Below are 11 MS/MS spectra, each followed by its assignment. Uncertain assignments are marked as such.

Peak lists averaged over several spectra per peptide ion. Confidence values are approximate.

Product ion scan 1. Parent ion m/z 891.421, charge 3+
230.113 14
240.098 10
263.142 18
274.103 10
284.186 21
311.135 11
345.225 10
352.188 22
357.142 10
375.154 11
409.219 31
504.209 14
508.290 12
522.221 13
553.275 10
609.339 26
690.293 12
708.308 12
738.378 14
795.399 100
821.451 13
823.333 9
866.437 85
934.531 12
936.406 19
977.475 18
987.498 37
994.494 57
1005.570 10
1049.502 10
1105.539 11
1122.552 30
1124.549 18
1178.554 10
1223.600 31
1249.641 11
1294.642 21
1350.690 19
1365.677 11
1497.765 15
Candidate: SGETFWDLLEQ(deam)AATQQAGETVSFR - 99%
Calculated mass: 2671.2402 Da | From protein: Iron-sulfur cluster assembly protein CyaY (cyaY, P27838)
Peak annotations: y7 795.399; y8 866.437; y9 994.494; y3 409.219; y11 1223.600; y10 1122.552; y5 609.339; y12 1294.642; b8 936.406; y9-NH3 977.475; y6 738.378; int. TQ 230.113; b5-H2O 504.209; b5 522.221; y4 508.290; b6-H2O 690.293; b6 708.308; y13 1365.677; b4 375.154; y10-NH3 1105.539; b4-H2O 357.142; b10 1178.554; b3 274.103; b9 1049.502; y10-NH3++ 553.275; b7 823.333

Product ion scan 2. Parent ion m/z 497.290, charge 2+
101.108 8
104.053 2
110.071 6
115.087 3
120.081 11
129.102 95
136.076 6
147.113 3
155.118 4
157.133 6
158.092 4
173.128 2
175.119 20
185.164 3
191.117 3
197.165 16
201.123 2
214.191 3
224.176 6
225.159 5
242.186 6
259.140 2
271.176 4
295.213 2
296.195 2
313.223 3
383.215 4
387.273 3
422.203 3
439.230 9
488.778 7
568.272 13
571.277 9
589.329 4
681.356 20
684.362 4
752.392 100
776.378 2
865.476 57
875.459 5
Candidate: KLALEYTR - 99%
Calculated mass: 992.5655 Da
Peak annotations: y6 752.392; y7 865.476; y5 681.356; y1 175.119; y4 568.272; y3 439.230; a1 101.108; prec-NH3++ 488.778; b2-H2O 224.176; b2 242.186; immonium Y 136.076; b2-NH3 225.159; y1-NH3 158.092; a2 214.191; b3 313.223; y3-NH3 422.203; b3-NH3 296.195; y2-NH3 259.140; b3-H2O 295.213

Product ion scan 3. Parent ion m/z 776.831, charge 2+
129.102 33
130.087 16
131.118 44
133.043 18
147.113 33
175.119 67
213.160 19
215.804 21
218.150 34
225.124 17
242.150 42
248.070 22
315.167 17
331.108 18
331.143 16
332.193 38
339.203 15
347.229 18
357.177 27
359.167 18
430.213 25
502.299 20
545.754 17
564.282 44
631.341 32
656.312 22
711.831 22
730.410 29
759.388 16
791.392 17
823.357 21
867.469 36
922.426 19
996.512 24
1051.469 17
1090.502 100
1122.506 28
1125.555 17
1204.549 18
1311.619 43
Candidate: C(cam)STNPSDSEASELR - 90%
Calculated mass: 1551.6471 Da
Peak annotations: y10 1090.502; y1 175.119; b2 248.070; b3-H2O 331.108; a1 133.043; y11 1204.549; y7 791.392; y10++ 545.754

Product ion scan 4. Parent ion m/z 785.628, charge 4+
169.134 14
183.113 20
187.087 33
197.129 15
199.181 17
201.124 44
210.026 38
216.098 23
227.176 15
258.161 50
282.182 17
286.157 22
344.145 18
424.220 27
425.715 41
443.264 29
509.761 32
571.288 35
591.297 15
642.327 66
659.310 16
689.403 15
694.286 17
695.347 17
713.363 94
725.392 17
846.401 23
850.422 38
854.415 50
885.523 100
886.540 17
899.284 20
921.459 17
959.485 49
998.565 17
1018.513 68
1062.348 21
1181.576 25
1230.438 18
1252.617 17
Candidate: MGRGIQAGRVWTNC(cam)YHAYPAHAAFGGYK - 90%
Calculated mass: 3138.4817 Da | From protein: Aldehyde dehydrogenase B (aldB, P37685)
Peak annotations: y7 713.363; y10 1018.513; y6 642.327; int. VW-CO 258.161; y8++ 425.715; y8 850.422; y5 571.288; y10++ 509.761; y4 424.220; y11 1181.576; int. TN 216.098; int. VW 286.157; y13++ 695.347; y9 921.459; y12 1252.617; y11++ 591.297

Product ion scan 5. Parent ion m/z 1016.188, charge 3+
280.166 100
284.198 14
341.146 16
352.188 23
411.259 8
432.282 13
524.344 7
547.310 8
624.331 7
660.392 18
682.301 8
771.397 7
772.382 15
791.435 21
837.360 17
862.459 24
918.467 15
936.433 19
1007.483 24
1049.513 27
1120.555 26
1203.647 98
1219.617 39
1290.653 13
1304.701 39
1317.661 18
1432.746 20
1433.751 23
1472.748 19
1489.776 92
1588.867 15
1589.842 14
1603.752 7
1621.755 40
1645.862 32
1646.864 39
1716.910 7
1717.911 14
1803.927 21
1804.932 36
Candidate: M(ox)AVADDTPVTLISAGVGQTPMLAMLDTLAK - 85%
Calculated mass: 3045.5436 Da | From protein: Flavohemoprotein (hmp, P24232)
Peak annotations: y11 1203.647; y14 1489.776; y16 iso1 1646.864; y12 1304.701; y18 iso1 1804.932; y16 1645.862; y8 862.459; y13 iso1 1433.751; y7 791.435; y18 1803.927; y13 1432.746; y14-NH3 1472.748; y6 660.392; y15 1588.867; y17 iso1 1717.911; y4 432.282; int. PVTL 411.259; y5 547.310; y17 1716.910; int. PVTLI 524.344

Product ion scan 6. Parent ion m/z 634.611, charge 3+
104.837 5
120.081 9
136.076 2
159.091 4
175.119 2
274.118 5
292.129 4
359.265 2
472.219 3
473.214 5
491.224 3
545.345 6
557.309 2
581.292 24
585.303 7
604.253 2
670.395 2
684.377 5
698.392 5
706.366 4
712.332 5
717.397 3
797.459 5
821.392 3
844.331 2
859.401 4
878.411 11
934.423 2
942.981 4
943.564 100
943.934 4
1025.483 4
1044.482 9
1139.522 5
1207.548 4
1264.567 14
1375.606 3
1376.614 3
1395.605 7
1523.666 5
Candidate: GSFAGAM(ox)GYGQFMPSSYK - 90%
Calculated mass: 1900.8124 Da | From protein: Membrane-bound lytic murein transglycosylase B (mltB, P41052)
Peak annotations: y5 581.292; y11 1264.567; y9 1044.482; immonium F 120.081; b3-H2O 274.118; b6-H2O 473.214; y6 712.332; y10 1207.548; b3 292.129; y7 859.401; b6 491.224; immonium Y 136.076

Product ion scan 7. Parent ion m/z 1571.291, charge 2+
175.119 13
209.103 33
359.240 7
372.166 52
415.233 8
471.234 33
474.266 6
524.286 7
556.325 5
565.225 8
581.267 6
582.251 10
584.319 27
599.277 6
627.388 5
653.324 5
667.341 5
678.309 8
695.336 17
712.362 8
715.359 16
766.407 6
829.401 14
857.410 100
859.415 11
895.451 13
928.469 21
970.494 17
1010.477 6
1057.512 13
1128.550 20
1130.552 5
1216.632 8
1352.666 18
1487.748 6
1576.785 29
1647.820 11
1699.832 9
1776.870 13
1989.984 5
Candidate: LGIPVFAIVDTNSDPDGVDFVIPGNDDAIR - 90%
Calculated mass: 3140.5666 Da | From protein: Small ribosomal subunit protein uS2 (rpsB, P0A7V0)
Peak annotations: y8 857.410; y9 970.494; y1 175.119; y16 1699.832; int. PVFA 415.233; y11 1216.632; y3 359.240; y4 474.266; y14 1487.748; b6 627.388

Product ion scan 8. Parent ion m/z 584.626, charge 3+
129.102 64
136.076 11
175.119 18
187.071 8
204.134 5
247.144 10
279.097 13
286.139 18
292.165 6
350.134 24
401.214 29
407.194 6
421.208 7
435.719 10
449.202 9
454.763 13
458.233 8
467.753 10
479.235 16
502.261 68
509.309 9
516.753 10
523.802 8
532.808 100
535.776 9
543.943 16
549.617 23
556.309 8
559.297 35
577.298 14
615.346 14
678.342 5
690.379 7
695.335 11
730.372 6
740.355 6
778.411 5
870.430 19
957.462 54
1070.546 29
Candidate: KYDAVISGM(cam)DITPER - 98%
Calculated mass: 1750.8560 Da | From protein: ABC transporter arginine-binding protein 1 (artJ, P30860)
Peak annotations: y4 502.261; y3 401.214; int. YDA 350.134; int. DAV 286.139; y1 175.119; y5 615.346; b5 577.298; immonium Y 136.076; int. YDAV 449.202; b6 690.379; y6 730.372; b2 292.165; b3 407.194

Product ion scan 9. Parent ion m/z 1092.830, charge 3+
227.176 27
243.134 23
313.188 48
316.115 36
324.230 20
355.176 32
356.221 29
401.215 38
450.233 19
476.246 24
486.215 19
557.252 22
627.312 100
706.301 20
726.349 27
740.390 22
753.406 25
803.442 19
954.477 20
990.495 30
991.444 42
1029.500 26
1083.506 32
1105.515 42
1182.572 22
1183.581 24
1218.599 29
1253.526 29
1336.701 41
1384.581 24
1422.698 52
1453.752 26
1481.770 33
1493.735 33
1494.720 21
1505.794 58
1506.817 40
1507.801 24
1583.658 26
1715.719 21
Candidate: KFADM(ox)TNVRIPAWM(ox)AQMFDGLDDDAETR - 40% / KFADMTNVRIPAW(ox)M(ox)AQMFDGLDDDAETR - 5%
Peak annotations, assuming the first: y9 991.444; y11 1253.526; y14 1583.658; y4 476.246; y12 1384.581; y6 706.301

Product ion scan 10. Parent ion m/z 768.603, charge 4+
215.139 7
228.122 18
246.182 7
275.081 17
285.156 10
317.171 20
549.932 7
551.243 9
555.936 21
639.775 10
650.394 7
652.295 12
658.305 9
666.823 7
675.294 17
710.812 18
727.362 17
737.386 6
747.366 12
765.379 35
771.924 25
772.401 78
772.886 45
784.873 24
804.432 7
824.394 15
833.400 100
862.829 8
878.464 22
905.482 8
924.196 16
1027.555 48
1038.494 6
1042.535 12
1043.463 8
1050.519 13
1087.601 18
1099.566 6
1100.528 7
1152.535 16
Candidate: SGKYDTIIC(cam)NYPNGDM(co2)VGHTGVMEAAVK - 90%
Calculated mass: 3070.3834 Da | From protein: 2,3-bisphosphoglycerate-independent phosphoglycerate mutase (gpmI, P37689)
Peak annotations: b7 765.379; b8 878.464; b10 1152.535; b6 652.295; y10 1042.535; b7-H2O 747.366; b5 551.243; b11++ 658.305; y9 905.482; y2 246.182; y8 804.432; y11 1099.566; a7 737.386; b9 1038.494

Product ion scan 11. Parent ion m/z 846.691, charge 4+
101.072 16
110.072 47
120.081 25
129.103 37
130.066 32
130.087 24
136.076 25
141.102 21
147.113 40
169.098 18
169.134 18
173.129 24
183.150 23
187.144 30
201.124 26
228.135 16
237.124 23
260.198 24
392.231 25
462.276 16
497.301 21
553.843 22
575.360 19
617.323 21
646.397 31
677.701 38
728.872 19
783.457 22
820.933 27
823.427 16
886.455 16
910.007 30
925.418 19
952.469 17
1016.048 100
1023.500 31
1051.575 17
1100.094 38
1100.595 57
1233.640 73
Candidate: RHLPALREQFSSLQMEVQPLAEAEYAELK - 90%
Calculated mass: 3382.7344 Da
Peak annotations: y11 1233.640; immonium H 110.072; y1 147.113; y1-H2O 129.103; y9 1023.500; int. SL 201.124; immonium Y 136.076; immonium F 120.081; int. SL-CO 173.129; y2 260.198; y1-NH3 130.087; int. PA-CO 141.102; y11++ 617.323; int. PA 169.098; y8 952.469; immonium Q 101.072; y7 823.427; int. VQ 228.135

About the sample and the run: organism=Escherichia coli. Fragmentation used: HCD.